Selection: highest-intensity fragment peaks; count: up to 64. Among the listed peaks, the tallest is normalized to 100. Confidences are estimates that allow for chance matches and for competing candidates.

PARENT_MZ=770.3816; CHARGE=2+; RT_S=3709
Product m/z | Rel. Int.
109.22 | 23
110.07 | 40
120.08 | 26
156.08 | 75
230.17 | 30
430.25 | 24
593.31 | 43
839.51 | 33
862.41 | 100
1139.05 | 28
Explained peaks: y1 = 156.08 | b2 = 430.25 | b3 = 593.31 | b6 = 862.41 | imm. H = 110.07 | imm. F = 120.08 | whole tag = 230.17
Rank 1: (+229.16)-EAYPGDVFYLH
Conf.: 85%
Theoretical neutral mass: 1538.7608 Da | Explained intensity: 80% | Bonds covered: 4 of 10 | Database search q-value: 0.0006 | From protein: ATP synthase subunit alpha (atp5fa1, Q08BA1) | Taxon: Danio rerio | Observed mass: 1538.749 Da

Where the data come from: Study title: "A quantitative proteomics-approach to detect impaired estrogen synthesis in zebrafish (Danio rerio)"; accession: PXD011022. Species: Danio rerio. Conditions of this sample: material: testis; time: 21 days exposure. Enzymatic digestion was performed using trypsin. The data come from Q Exactive.